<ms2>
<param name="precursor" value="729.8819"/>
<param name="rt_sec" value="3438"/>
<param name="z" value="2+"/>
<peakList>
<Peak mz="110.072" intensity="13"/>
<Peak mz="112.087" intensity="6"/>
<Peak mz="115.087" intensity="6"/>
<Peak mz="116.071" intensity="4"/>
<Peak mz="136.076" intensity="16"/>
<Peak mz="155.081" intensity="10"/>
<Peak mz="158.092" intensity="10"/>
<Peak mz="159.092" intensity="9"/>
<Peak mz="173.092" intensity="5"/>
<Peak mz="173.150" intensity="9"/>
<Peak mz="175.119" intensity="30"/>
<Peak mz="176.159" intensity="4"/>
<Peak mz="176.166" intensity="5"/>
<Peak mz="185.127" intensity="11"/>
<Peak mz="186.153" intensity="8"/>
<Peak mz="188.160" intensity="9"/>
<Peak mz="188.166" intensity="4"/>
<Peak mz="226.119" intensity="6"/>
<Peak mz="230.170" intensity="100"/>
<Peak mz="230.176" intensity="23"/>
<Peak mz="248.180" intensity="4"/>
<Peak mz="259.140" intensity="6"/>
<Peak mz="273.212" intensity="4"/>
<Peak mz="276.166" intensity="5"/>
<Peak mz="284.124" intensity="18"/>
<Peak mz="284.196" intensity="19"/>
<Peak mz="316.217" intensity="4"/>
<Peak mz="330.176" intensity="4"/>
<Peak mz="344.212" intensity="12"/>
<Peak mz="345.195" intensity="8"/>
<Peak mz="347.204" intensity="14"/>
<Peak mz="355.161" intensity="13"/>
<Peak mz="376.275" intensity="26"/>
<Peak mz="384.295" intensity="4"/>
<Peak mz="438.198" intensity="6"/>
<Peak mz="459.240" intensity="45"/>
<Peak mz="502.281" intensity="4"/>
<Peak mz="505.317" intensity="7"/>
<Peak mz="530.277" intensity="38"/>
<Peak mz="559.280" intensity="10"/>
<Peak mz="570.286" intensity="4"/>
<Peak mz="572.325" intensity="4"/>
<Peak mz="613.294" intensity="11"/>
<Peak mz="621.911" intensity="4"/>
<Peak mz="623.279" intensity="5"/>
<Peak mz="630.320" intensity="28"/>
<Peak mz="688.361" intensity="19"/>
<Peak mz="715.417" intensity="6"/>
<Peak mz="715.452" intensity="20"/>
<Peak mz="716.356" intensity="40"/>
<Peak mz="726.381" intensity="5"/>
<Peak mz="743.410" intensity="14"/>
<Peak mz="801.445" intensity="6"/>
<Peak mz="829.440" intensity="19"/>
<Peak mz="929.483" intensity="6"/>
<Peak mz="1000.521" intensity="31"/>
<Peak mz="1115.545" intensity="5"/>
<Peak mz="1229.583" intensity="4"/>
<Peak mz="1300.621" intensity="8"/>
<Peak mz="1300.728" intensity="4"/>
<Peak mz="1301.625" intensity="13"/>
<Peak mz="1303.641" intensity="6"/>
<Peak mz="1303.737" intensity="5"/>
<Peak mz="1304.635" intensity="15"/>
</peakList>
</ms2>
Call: [TMT6plex]-NDAWLPGEATR
Estimated confidence: very high
Close rivals: nothing close
Formula: C61[13C]4H100N17[15N]O20
Calculated monoisotopic mass: 1457.7466 Da
Bonds covered: 8 of 10
Precursor neutral mass: 1457.749 Da
Order not shown by the fragments: P6-E8
Peak identities: immonium R-NH3 = 112.087, PG internal = 155.081, y1-NH3+ = 158.092, immonium W = 159.092, AT internal = 173.092, y1+ = 175.119, tag ion = 230.170, y2-NH3+ = 259.140, y2+ = 276.166, PGE internal = 284.124, a1+ = 316.217, y3-NH3+ = 330.176, b1+ = 344.212, y3+ = 347.204, PGEA internal = 355.161, b2+ = 459.240, a3+ = 502.281, b3+ = 530.277, y6-NH3+ = 613.294, y6+ = 630.320, a4+ = 688.361, b4+ = 716.356, y7-NH3+ = 726.381, y7+ = 743.410, a5+ = 801.445, b5+ = 829.440, y8+ = 929.483, y9+ = 1000.521, y10+ = 1115.545

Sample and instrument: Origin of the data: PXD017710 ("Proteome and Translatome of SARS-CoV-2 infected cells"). Organism: Homo sapiens. Experimental condition: run type: fraction series; material: cells; fraction: 3. The proteins were cleaved with trypsin. The mass spectrometer used was Q Exactive HF, with HCD as the fragmentation method.